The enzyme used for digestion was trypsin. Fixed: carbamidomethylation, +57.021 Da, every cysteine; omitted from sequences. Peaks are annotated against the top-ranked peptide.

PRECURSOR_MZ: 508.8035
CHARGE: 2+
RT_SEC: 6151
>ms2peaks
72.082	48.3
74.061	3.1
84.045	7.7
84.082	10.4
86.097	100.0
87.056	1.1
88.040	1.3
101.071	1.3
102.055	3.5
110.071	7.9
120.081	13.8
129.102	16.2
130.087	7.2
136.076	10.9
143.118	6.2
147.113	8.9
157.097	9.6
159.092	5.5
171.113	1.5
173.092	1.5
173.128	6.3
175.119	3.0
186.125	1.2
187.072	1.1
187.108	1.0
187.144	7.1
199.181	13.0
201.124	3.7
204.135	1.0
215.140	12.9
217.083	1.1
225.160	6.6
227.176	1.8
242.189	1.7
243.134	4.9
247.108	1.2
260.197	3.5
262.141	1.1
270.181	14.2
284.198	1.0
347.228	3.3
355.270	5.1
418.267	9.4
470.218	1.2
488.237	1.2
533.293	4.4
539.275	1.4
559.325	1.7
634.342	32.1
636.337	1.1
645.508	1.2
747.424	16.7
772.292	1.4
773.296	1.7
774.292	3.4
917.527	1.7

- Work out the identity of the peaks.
  immonium V 72.08, immonium T 74.06, immonium K-NH3 84.08, immonium L/I 86.10, immonium D 88.04, a2 129.10, y1-NH3 130.09, GL-CO internal 143.12, y1 147.11, b2 157.10, GL internal 171.11, SL-CO internal 173.13, DA internal 187.07, IT-CO internal 187.14, LI-CO internal 199.18, SL internal 201.12, IT internal 215.14, TD internal 217.08, LI internal 227.18, a3 242.19, y2 260.20, b3 270.18, GLI internal 284.20, y3 347.23, y4 418.27, y5 533.29, y6 634.34, y7 747.42, y9 917.53

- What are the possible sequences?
  - VGLITDASLK | 99%

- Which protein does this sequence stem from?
  Sec-independent protein translocase protein TatC (tatC, O25701, Helicobacter pylori), residues 171 to 180.

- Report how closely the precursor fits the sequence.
  Against the calculated m/z of 508.8030, the error is +1.1 ppm.

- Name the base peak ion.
  The signal at m/z 86.097 is annotated immonium L/I: the immonium ion of leucine or isoleucine.